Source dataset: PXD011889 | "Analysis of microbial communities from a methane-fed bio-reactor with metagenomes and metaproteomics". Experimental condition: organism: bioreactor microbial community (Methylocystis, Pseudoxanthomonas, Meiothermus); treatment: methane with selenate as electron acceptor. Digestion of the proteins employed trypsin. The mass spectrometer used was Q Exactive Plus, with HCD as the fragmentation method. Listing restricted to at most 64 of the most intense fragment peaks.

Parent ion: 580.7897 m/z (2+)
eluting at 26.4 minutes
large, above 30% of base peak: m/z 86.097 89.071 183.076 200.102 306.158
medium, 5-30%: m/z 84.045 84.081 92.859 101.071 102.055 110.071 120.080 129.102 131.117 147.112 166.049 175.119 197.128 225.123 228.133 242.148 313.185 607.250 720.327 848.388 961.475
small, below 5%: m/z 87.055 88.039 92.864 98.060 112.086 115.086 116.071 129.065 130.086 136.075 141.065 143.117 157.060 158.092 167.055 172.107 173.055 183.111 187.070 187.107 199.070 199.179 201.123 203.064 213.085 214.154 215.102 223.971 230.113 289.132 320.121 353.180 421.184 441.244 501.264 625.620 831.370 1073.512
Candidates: {"AQIQIGEDMR": "almost certain"}
Monoisotopic mass: 1159.5656 Da; Precursor mass error: -0.6 ppm; Share of listed intensity explained: 65%; Backbone bonds with an ion: 7 of 9; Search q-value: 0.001; Neutral mass: 1159.565 Da; Stretches of unproven order: A1-Q2, G6-E7
Ions assigned: 175.12 -> y1+; 306.16 -> y2+; 421.18 -> y3+; 607.25 -> y5+; 720.33 -> y6+; 848.39 -> y7+; 961.48 -> y8+; 200.10 -> b2+; 313.19 -> b3+; 441.24 -> b4+; 158.09 -> y1-NH3+; 289.13 -> y2-NH3+; 831.37 -> y7-NH3+; 183.08 -> b2-NH3+; 172.11 -> a2+; 187.07 -> internal GE; 214.15 -> internal QI-CO; 242.15 -> internal QI; 84.05 -> E-H2O immonium; 86.10 -> L/I immonium; 88.04 -> D immonium; 101.07 -> Q immonium; 102.06 -> E immonium; 112.09 -> R-NH3 immonium